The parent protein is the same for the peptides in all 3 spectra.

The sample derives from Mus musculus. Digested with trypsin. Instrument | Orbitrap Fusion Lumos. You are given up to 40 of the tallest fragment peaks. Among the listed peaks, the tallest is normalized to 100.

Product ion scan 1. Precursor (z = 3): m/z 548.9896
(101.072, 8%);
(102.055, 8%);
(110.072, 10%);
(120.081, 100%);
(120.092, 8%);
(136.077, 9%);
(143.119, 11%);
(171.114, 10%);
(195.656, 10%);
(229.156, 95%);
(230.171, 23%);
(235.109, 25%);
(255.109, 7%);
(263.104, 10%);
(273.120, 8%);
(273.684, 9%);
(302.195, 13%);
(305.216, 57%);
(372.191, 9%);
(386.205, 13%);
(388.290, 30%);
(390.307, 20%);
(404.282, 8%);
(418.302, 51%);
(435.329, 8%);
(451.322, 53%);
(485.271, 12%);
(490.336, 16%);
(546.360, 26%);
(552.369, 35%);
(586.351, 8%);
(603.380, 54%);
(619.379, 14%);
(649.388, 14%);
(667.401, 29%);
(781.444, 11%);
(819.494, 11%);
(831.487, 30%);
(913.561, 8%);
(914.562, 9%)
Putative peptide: [+304.2071]-IQGLDFDTK[+304.2071]
Probability: 0.99
Peak annotations:
(101.072, 8%) [immonium Q];
(102.055, 8%) [none];
(110.072, 10%) [none];
(120.081, 100%) [immonium F];
(120.092, 8%) [none];
(136.077, 9%) [none];
(143.119, 11%) [int. GL-CO];
(171.114, 10%) [int. GL];
(195.656, 10%) [none];
(229.156, 95%) [none];
(230.171, 23%) [none];
(235.109, 25%) [int. DF-CO];
(255.109, 7%) [none];
(263.104, 10%) [int. DF];
(273.120, 8%) [none];
(273.684, 9%) [none];
(302.195, 13%) [none];
(305.216, 57%) [intact tag];
(372.191, 9%) [none];
(386.205, 13%) [none];
(388.290, 30%) [none];
(390.307, 20%) [a1];
(404.282, 8%) [none];
(418.302, 51%) [b1];
(435.329, 8%) [none];
(451.322, 53%) [y1];
(485.271, 12%) [none];
(490.336, 16%) [none];
(546.360, 26%) [b2];
(552.369, 35%) [y2];
(586.351, 8%) [b3-NH3];
(603.380, 54%) [b3];
(619.379, 14%) [none];
(649.388, 14%) [y3-H2O];
(667.401, 29%) [y3];
(781.444, 11%) [none];
(819.494, 11%) [none];
(831.487, 30%) [b5];
(913.561, 8%) [none];
(914.562, 9%) [none]

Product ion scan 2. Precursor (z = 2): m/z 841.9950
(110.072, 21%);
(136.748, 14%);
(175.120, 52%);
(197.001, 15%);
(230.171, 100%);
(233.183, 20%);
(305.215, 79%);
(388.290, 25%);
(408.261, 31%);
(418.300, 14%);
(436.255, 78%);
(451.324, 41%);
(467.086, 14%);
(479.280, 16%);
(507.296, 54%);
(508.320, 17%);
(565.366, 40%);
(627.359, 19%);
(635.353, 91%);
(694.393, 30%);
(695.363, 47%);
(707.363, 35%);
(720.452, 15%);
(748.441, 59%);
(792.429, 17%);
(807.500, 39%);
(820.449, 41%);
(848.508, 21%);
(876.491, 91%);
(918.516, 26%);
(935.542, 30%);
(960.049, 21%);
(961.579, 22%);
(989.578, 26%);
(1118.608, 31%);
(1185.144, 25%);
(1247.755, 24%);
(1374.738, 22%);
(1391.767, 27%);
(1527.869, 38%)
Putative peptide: [+304.2071]-MAQLQLENK[+304.2071]
Probability: 0.99
Peak annotations:
(110.072, 21%) [none];
(136.748, 14%) [none];
(175.120, 52%) [none];
(197.001, 15%) [none];
(230.171, 100%) [none];
(233.183, 20%) [none];
(305.215, 79%) [intact tag];
(388.290, 25%) [none];
(408.261, 31%) [a1];
(418.300, 14%) [none];
(436.255, 78%) [b1];
(451.324, 41%) [y1];
(467.086, 14%) [none];
(479.280, 16%) [none];
(507.296, 54%) [b2];
(508.320, 17%) [none];
(565.366, 40%) [y2];
(627.359, 19%) [none];
(635.353, 91%) [b3];
(694.393, 30%) [y3];
(695.363, 47%) [none];
(707.363, 35%) [none];
(720.452, 15%) [none];
(748.441, 59%) [b4];
(792.429, 17%) [none];
(807.500, 39%) [y4];
(820.449, 41%) [none];
(848.508, 21%) [none];
(876.491, 91%) [b5];
(918.516, 26%) [y5-NH3];
(935.542, 30%) [y5];
(960.049, 21%) [none];
(961.579, 22%) [a6];
(989.578, 26%) [b6];
(1118.608, 31%) [b7];
(1185.144, 25%) [none];
(1247.755, 24%) [none];
(1374.738, 22%) [none];
(1391.767, 27%) [none];
(1527.869, 38%) [none]

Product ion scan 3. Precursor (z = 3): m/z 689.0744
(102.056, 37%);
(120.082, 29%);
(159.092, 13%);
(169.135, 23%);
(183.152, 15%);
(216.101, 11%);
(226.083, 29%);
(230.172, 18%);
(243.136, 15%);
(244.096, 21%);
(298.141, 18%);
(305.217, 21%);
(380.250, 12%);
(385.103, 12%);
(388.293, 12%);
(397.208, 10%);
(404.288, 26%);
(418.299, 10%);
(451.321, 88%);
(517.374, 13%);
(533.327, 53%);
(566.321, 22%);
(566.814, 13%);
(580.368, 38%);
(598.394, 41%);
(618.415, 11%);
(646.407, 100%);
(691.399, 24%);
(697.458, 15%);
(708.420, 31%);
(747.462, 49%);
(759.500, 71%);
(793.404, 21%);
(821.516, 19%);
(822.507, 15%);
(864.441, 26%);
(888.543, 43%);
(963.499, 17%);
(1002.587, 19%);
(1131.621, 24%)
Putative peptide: [+304.2071]-VEILENEIIQEK[+304.2071]
Probability: 0.99
Peak annotations:
(102.056, 37%) [immonium E];
(120.082, 29%) [none];
(159.092, 13%) [none];
(169.135, 23%) [none];
(183.152, 15%) [none];
(216.101, 11%) [int. EN-CO];
(226.083, 29%) [int. EN-H2O];
(230.172, 18%) [none];
(243.136, 15%) [int. EI];
(244.096, 21%) [int. EN];
(298.141, 18%) [none];
(305.217, 21%) [intact tag];
(380.250, 12%) [none];
(385.103, 12%) [none];
(388.293, 12%) [none];
(397.208, 10%) [none];
(404.288, 26%) [b1];
(418.299, 10%) [none];
(451.321, 88%) [y1];
(517.374, 13%) [none];
(533.327, 53%) [b2];
(566.321, 22%) [none];
(566.814, 13%) [none];
(580.368, 38%) [y2];
(598.394, 41%) [none];
(618.415, 11%) [a3];
(646.407, 100%) [b3];
(691.399, 24%) [y3-NH3];
(697.458, 15%) [none];
(708.420, 31%) [y3];
(747.462, 49%) [none];
(759.500, 71%) [b4];
(793.404, 21%) [none];
(821.516, 19%) [y4];
(822.507, 15%) [none];
(864.441, 26%) [none];
(888.543, 43%) [b5];
(963.499, 17%) [none];
(1002.587, 19%) [b6];
(1131.621, 24%) [b7]

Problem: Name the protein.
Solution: Girdin (Ccdc88a, Q5SNZ0).